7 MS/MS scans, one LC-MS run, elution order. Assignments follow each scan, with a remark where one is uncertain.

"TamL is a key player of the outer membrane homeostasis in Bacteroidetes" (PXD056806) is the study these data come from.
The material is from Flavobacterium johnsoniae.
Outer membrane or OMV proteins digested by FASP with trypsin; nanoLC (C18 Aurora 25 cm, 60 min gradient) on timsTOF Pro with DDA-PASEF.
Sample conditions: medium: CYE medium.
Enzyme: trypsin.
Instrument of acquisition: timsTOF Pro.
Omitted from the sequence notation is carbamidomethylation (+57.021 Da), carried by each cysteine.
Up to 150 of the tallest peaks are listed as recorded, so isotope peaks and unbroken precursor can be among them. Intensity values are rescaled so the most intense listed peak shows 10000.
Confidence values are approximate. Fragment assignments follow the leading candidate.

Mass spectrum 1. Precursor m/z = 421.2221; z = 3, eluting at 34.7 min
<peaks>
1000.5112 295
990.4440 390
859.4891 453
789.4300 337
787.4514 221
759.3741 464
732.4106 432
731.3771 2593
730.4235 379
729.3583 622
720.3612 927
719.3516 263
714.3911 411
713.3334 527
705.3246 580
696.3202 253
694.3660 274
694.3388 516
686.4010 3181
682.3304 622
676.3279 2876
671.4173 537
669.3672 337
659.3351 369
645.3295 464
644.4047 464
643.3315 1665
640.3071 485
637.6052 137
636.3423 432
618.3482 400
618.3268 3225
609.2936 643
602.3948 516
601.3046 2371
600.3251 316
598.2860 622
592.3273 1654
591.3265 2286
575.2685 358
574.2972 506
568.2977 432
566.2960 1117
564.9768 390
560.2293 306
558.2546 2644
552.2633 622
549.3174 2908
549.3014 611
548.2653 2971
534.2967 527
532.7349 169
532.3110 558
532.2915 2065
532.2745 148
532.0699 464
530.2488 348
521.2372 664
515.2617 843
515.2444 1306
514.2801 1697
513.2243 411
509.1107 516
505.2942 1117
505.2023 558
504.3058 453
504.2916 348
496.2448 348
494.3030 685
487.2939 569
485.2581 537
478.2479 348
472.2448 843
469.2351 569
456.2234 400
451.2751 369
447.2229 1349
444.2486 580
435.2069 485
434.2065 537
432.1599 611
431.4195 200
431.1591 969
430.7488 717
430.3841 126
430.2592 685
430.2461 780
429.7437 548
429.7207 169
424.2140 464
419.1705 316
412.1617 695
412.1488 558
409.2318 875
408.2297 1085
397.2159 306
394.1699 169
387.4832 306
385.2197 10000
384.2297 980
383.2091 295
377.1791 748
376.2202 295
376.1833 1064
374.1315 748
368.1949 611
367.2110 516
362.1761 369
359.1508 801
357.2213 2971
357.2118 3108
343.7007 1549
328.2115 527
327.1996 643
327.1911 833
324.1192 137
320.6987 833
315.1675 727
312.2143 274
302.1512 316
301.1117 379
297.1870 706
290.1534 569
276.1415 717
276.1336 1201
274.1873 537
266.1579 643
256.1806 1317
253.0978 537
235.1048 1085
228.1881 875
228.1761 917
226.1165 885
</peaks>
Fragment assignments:
376.1833: y3 +NDK
447.2229: y4 +A
548.2653: y5 +T
256.1806: b2 +RV
385.2197: b3 +E
532.2915: b4 +F
601.3046: b5 +S[Dehydrated]
714.3911: b6 +I
408.2297: b7^2+ +T
1000.5112: b9 +AN
359.1508: y3-NH3
530.2488: y5-H2O
643.3315: y6-H2O
713.3334: y7-NH3
367.2110: b3-H2O
368.1949: b3-NH3
514.2801: b4-H2O
515.2617: b4-NH3
357.2213: a3
504.2916: a4
686.4010: a6
Putative IDs:
1) RVEFS[Dehydrated]ITANDK	80%
2) RVEFSIT[Dehydrated]ANDK	10%
Measured neutral mass: 1260.644 Da

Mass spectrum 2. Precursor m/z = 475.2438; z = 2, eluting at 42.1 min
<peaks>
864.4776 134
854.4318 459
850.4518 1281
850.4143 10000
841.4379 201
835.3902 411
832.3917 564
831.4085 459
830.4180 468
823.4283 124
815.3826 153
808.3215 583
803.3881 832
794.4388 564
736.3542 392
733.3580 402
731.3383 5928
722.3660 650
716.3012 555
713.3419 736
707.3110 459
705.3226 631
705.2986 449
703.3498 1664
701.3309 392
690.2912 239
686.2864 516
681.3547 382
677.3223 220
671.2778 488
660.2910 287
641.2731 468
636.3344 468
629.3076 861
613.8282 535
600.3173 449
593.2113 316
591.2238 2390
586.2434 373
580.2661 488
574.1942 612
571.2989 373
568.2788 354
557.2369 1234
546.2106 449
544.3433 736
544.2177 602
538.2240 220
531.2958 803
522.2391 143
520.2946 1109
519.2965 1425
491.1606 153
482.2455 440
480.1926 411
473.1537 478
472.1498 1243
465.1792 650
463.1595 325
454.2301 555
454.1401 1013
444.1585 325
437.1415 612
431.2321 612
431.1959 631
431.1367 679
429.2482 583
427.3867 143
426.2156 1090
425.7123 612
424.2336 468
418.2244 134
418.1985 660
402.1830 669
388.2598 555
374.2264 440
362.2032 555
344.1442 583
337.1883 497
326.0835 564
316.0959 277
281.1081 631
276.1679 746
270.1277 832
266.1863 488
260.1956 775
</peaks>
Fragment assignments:
260.1956: y2 +LK
388.2598: y3 +Q
519.2965: y4 +M
703.3498: y6 +S[Dehydrated]D
850.4143: y7 +F
425.7123: y7^2+
431.1959: b4
690.2912: b6 +MQ
803.3881: b7 +L
832.3917: y7-H2O
544.2177: b5-H2O
316.0959: int. S[Dehydrated]DM
444.1585: int. S[Dehydrated]DMQ
Putative IDs:
1) VFS[Dehydrated]DMQLK	45%
2) VFSD[Dehydrated]MQLK	40%
Measured neutral mass: 948.473 Da

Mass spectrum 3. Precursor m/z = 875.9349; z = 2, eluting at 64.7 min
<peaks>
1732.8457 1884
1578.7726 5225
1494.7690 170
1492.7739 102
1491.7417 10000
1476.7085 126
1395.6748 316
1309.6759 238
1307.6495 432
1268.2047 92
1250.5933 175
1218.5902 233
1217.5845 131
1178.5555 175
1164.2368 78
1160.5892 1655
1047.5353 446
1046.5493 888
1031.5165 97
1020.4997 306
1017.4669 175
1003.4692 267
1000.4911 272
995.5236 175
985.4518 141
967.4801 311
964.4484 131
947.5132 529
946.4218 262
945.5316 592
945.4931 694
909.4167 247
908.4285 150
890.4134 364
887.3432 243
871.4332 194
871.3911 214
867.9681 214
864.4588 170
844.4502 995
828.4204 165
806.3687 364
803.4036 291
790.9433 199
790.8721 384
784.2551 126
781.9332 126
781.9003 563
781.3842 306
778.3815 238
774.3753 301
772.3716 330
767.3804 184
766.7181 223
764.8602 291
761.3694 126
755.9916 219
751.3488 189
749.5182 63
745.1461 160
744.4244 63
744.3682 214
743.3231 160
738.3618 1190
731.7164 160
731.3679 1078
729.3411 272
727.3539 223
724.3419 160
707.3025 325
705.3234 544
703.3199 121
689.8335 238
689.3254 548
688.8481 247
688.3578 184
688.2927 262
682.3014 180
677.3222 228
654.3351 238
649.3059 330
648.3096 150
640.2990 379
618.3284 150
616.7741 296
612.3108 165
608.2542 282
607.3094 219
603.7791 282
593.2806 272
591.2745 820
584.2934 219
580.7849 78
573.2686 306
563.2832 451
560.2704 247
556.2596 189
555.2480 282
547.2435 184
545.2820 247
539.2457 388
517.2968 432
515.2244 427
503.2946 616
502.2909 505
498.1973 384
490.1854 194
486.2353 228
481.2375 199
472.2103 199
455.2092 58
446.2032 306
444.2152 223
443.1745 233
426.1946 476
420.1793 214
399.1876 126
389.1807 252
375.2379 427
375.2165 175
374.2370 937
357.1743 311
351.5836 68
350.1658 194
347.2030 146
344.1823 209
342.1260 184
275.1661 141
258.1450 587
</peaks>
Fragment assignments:
275.1661: y2 +QK
374.2370: y3 +V
502.2909: y4 +Q
731.3679: y6 +ND
844.4502: y7 +L
945.4931: y8 +T
1046.5493: y9 +T
1160.5892: y10 +N
1307.6495: y11 +F
654.3351: y11^2+
1491.7417: y13 +PS
1578.7726: y14 +S
357.1743: b4
444.2152: b5 +S
591.2745: b6 +F
705.3234: b7 +N
806.3687: b8 +T
1020.4997: b10 +TL
1476.7085: b14
258.1450: y2-NH3
688.8481: y12-H2O^2+
689.3254: y12-NH3^2+
781.3842: y14-NH3^2+
426.1946: b5-H2O
573.2686: b6-H2O
688.2927: b7-NH3
1003.4692: b10-NH3
563.2832: a6
677.3222: a7
446.2032: int. PSFN
375.2379: y3 isotope
689.8335: y12-NH3^2+ isotope
Putative IDs:
1) TASPSFNTTLNDQVQK	99%
Modifications: none; Backbone bonds with an ion: 12 of 15; Measured neutral mass: 1749.855 Da

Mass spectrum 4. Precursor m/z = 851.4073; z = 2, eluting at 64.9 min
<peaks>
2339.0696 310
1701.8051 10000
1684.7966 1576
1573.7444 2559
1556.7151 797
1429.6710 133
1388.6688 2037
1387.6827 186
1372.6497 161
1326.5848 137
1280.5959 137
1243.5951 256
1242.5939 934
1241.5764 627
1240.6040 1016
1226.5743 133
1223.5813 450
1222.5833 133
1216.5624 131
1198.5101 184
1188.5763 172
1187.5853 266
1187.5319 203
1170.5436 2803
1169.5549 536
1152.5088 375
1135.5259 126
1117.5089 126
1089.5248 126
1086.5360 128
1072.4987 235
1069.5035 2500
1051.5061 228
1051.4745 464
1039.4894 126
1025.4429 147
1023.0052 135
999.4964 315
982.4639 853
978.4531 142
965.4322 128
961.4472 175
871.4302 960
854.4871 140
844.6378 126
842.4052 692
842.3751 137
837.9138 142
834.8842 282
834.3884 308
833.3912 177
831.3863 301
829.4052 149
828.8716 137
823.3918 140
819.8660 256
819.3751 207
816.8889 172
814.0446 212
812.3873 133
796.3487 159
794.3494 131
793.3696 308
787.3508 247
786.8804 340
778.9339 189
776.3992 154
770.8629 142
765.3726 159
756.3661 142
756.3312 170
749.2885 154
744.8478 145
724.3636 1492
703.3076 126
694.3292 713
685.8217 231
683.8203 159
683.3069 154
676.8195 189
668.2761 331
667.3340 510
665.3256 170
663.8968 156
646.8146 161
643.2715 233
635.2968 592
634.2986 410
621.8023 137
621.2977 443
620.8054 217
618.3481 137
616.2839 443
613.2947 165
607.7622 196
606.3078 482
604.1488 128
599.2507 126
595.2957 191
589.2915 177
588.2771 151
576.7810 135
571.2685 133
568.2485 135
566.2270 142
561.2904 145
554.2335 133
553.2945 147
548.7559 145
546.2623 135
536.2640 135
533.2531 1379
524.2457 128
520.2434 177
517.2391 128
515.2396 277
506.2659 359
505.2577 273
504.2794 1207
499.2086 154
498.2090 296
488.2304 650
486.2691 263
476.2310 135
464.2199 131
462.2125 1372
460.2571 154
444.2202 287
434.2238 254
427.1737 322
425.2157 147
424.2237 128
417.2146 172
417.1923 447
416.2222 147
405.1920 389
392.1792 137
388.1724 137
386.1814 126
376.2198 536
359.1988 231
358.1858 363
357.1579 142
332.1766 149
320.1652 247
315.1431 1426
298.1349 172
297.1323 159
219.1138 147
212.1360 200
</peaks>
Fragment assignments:
376.2198: y3 +QTK
504.2794: y4 +Q
667.3340: y5 +Y
724.3636: y6 +G
871.4302: y7 +F
999.4964: y8 +Q
1169.5549: y10 +TS[Dehydrated]
1240.6040: y11 +A
620.8054: y11^2+
1387.6827: y12 +F
694.3292: y12^2+
1573.7444: y13 +W
315.1431: b3 +GAW
462.2125: b4 +F
533.2531: b5 +A
634.2986: b6 +T
703.3076: b7 +S[Dehydrated]
831.3863: b8 +Q
978.4531: b9 +F
1198.5101: b11 +GY
1326.5848: b12 +Q
359.1988: y3-NH3
486.2691: y4-H2O
982.4639: y8-NH3
1051.4745: y9-NH3
576.7810: y10-NH3^2+
1222.5833: y11-H2O
1223.5813: y11-NH3
685.8217: y12-NH3^2+
1556.7151: y13-NH3
297.1323: b3-H2O
515.2396: b5-H2O
616.2839: b6-H2O
505.2577: a5
606.3078: a6
1170.5436: a11
842.4052: parent-H2O^2+
1701.8051: parent
405.1920: int. AWF
476.2310: int. AWFA
Putative IDs:
1) GAWFATS[Dehydrated]QFGYQQTK	85%
Modifications: dehydration on S7; Backbone bonds with an ion: 11 of 14; Measured neutral mass: 1700.800 Da

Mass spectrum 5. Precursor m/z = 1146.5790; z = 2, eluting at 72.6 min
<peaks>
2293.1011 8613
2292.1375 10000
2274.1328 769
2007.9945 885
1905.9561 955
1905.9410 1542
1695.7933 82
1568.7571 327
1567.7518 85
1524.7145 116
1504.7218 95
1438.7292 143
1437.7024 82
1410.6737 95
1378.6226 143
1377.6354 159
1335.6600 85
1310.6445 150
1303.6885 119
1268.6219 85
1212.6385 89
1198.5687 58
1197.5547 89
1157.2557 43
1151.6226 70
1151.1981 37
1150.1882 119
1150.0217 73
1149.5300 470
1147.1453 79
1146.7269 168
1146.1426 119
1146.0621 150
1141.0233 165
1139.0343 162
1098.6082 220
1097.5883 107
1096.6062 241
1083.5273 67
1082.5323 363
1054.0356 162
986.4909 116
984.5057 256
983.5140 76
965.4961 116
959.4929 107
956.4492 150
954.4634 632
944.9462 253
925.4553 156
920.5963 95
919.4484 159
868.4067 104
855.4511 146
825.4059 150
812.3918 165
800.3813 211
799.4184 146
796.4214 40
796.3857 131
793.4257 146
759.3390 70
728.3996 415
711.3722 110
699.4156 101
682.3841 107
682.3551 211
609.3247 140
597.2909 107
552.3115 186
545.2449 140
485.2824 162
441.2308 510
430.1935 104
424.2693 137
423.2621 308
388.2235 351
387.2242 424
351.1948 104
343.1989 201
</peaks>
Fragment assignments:
423.2621: y3 +YIK
682.3551: y5 +MQ
796.4214: y6 +N
925.4553: y7 +E
1437.7024: y12
1695.7933: y14 +EE
1905.9410: y16 +PL
387.2242: b4
855.4511: b8
983.5140: b9 +Q
1096.6062: b10 +I
1268.6219: b12 +N[Deamidated]G
944.9462: y16-NH3^2+
965.4961: b9-H2O
424.2693: y3 isotope
Putative IDs:
1) SVVTPLEEQIN[Deamidated]GVENMQYIK	50%
2) SVVTPLEEQINGVEN[Deamidated]MQYIK	10%
3) SVVTPLEEQ[Deamidated]INGVENMQYIK	10%
4) SVVTPLEEQINGVENMQ[Deamidated]YIK	10%
Measured neutral mass: 2291.143 Da

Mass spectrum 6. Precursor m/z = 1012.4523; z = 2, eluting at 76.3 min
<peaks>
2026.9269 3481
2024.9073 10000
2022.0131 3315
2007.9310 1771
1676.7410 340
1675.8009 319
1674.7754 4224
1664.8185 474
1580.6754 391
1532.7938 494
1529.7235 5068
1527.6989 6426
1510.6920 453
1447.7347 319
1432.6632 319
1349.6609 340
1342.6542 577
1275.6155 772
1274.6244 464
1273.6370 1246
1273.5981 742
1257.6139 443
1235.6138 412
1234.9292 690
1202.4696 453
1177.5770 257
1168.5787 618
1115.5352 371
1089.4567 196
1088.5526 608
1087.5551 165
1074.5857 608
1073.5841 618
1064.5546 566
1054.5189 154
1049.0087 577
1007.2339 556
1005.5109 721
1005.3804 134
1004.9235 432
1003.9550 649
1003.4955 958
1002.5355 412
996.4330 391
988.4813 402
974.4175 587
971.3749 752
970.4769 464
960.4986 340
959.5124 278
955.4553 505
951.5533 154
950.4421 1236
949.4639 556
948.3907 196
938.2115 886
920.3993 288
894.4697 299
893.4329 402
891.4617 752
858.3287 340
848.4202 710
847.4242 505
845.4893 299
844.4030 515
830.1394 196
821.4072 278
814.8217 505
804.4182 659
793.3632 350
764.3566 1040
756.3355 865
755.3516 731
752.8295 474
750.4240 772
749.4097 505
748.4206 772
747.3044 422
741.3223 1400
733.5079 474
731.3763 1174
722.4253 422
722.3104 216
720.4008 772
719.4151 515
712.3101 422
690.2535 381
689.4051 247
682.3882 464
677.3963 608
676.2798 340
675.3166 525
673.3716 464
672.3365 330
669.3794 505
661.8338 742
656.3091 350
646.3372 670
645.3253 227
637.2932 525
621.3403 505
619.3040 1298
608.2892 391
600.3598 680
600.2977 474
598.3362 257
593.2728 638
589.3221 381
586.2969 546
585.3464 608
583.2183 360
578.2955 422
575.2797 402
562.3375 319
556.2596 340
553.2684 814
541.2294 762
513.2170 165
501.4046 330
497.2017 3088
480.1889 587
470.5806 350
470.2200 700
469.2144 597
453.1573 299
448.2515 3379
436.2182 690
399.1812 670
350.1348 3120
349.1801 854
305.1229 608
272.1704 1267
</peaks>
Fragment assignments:
349.1801: y3 +SSR
448.2515: y4 +V
804.4182: y7 +DQI
891.4617: y8 +S
1054.5189: y9 +Y
1527.6989: y13
764.3566: y13^2+
1674.7754: y14 +F
350.1348: b3 +N[Deamidated]AY
497.2017: b4 +F
741.3223: b6 +PF
1510.6920: y13-NH3
755.3516: y13-H2O^2+
1202.4696: b10-H2O
Putative IDs:
1) N[Deamidated]AYFPFDNYSDQIVSSR	95%
Modifications: deamidation on N1; Backbone bonds with an ion: 8 of 16; Measured neutral mass: 2022.890 Da

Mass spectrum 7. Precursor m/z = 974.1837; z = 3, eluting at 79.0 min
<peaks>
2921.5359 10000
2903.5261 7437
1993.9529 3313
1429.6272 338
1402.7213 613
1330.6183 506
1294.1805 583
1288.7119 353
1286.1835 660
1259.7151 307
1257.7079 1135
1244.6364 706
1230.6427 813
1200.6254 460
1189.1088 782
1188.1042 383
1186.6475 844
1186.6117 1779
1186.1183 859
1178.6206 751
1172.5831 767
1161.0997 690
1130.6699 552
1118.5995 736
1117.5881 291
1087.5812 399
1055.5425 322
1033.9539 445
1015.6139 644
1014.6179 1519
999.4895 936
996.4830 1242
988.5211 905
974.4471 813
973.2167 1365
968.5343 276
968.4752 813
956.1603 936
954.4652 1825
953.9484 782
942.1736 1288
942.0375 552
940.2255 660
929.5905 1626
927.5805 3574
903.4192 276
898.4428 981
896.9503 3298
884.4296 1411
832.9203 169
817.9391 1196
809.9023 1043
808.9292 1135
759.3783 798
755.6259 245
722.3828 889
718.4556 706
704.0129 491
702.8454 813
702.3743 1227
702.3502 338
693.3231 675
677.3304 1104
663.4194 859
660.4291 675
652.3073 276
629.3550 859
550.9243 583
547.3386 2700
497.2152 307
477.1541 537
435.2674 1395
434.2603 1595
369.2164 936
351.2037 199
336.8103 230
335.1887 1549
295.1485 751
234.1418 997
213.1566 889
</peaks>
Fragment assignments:
234.1418: y2 +SK
335.1887: y3 +T
434.2603: y4 +V
547.3386: y5 +I
660.4291: y6 +L
927.5805: y9 +PLG
1014.6179: y10 +S
1257.7079: y12 +EN
629.3550: y12^2+
1186.1183: y22^2+
213.1566: b2 +VL
1117.5881: b10
1402.7213: b13 +GLD
896.9503: b16^2+ +NFE
953.9484: b17^2+ +N
1993.9529: b18 +S
1015.6139: y10 isotope
1186.6117: y22^2+ isotope
Putative IDs:
1) VLSYSPDKNLGLDNFENSPLGLIVTSK	99%
Modifications: none; Backbone bonds with an ion: 13 of 26; Measured neutral mass: 2919.529 Da